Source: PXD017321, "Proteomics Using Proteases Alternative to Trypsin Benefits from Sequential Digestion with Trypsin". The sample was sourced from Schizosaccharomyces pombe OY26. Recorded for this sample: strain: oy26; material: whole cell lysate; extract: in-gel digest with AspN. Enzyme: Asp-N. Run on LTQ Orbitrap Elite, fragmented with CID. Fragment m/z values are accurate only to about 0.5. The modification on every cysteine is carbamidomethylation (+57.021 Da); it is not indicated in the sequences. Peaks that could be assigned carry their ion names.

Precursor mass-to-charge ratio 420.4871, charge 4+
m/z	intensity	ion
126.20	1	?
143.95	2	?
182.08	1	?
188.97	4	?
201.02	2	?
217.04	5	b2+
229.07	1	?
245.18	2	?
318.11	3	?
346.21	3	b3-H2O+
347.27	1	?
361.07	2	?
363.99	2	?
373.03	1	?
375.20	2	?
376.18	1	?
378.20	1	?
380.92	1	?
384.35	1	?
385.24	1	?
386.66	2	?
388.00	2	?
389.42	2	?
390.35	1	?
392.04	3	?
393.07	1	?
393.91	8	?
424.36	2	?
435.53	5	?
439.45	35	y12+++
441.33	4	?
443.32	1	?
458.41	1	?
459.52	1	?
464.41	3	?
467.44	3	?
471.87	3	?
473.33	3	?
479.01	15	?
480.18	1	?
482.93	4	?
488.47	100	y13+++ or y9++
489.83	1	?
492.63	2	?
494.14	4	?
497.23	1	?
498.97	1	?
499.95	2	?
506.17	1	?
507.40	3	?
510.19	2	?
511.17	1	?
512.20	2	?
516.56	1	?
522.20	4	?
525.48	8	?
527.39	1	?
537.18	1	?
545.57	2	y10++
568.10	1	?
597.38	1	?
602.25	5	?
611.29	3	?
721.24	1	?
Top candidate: DTFIILRGGKKGPNY [0.99]
Modifications: none
Elemental formula: C77H123N21O21
Theoretical neutral mass: 1677.9202 Da
Mass error: -0.6 ppm
Intensity explained: 50%
Cleavages seen: 3 of 14
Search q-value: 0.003
From protein: Phospho-2-dehydro-3-deoxyheptonate aldolase, tyrosine-inhibited (aro4, Q9UT09)
Position in protein: 240-254
Protein's organism: Schizosaccharomyces pombe
Order taken from the database: D1-T2, L6-Y15